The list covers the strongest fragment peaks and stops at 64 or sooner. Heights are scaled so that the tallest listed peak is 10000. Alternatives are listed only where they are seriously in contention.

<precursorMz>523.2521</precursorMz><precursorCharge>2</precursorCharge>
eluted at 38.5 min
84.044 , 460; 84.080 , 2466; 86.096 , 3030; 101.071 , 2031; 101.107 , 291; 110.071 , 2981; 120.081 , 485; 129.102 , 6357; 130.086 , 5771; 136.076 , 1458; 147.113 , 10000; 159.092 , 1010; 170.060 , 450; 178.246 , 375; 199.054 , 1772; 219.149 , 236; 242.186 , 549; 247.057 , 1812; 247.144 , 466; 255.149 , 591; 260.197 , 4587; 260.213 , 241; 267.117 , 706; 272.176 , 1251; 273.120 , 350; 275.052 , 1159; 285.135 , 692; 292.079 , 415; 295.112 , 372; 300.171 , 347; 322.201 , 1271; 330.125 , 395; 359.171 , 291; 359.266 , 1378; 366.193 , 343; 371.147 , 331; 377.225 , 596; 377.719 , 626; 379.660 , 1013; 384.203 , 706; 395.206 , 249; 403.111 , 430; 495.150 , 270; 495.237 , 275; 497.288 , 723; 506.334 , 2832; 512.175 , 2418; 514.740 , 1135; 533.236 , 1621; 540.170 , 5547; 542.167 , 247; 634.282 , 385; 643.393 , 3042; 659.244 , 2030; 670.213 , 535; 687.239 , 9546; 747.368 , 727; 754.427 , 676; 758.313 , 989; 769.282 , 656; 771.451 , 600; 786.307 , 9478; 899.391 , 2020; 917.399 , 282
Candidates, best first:
- C[Pyro-carbamidomethyl]MQHFVLK, fair, 75%
Precursor neutral mass: 1044.490 Da
Peaks accounted for:
84.04: Q-NH3 immonium
84.08: K-NH3 immonium
86.10: L/I immonium
101.07: Q immonium
101.11: K immonium
110.07: H immonium
120.08: F immonium
129.10: y1-H2O+
130.09: y1-NH3+
147.11: y1+
219.15: internal-FV-CO
242.19: y2-H2O+
247.06: a2+
247.14: internal-FV
260.20: y2+
275.05: b2+
285.14: internal-HF
322.20: y5++
359.27: y3+
377.72: y6-NH3++
384.20: internal-HFV
403.11: b3+
497.29: internal-HFVL
506.33: y4+
512.18: a4+
514.74: precursor-NH3++
540.17: b4+
643.39: y5+
659.24: a5+
670.21: b5-NH3+
687.24: b5+
754.43: y6-NH3+
758.31: a6+
769.28: b6-NH3+
771.45: y6+
786.31: b6+
899.39: b7+

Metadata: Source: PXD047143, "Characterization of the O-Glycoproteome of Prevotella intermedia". Sample source (organism): Prevotella intermedia ATCC 25611 = DSM 20706. Sample details: strain: ATCC 25611. Cleaved with trypsin. The mass spectrometer was Orbitrap Fusion Lumos.